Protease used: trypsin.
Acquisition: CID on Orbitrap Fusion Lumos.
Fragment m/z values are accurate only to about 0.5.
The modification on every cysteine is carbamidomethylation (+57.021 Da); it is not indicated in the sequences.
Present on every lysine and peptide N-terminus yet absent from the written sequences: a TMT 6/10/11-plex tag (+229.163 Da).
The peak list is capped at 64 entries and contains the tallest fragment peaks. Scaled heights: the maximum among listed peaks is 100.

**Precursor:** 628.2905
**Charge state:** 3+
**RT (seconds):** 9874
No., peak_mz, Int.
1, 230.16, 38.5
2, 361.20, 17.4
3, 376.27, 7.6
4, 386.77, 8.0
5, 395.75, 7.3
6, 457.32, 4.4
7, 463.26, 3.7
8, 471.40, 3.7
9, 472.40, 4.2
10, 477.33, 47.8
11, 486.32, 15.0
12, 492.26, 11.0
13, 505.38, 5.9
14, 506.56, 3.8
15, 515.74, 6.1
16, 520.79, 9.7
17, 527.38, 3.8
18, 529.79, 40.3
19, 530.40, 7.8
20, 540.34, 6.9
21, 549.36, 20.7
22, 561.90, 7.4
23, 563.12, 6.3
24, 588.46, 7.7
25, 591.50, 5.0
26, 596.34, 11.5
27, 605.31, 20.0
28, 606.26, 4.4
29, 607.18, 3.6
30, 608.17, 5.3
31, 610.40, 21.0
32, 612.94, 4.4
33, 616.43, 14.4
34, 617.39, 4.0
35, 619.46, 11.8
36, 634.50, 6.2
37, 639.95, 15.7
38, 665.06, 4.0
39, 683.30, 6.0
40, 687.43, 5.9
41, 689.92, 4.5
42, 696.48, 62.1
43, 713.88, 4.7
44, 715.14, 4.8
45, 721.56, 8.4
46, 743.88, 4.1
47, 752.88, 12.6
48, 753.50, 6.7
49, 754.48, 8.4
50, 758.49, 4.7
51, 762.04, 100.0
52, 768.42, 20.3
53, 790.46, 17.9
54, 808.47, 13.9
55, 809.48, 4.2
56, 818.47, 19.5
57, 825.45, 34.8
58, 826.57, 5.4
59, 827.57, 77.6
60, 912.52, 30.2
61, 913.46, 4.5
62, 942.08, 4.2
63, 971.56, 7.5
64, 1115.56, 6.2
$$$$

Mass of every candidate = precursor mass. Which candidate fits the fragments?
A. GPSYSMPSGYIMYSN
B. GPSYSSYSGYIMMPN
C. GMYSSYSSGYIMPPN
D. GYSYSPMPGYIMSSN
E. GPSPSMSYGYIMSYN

Select B (GPSYSSYSGYIMMPN).

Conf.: 99%
Assigned peaks:
- y2, 230.16
- y3, 361.20
- b3, 471.40
- b7-H2O^2, 477.33
- b7^2, 486.32
- y4, 492.26
- b8-H2O^2, 520.79
- b8^2, 529.79
- b9-H2O^2, 549.36
- y5, 605.31
- y5 iso1, 606.26
- b4-H2O, 616.43
- b4-H2O iso1, 617.39
- b4, 634.50
- b10^2, 639.95
- b11-H2O^2, 687.43
- b11^2, 696.48
- b5, 721.56
- b12-H2O^2, 752.88
- b12^2, 762.04
- y6, 768.42
- b6-H2O, 790.46
- b6, 808.47
- b6 iso1, 809.48
- b13-H2O^2, 818.47
- y7, 825.45
- y7 iso1, 826.57
- b13^2, 827.57
- y8, 912.52
- y8 iso1, 913.46
- b7, 971.56
- b9, 1115.56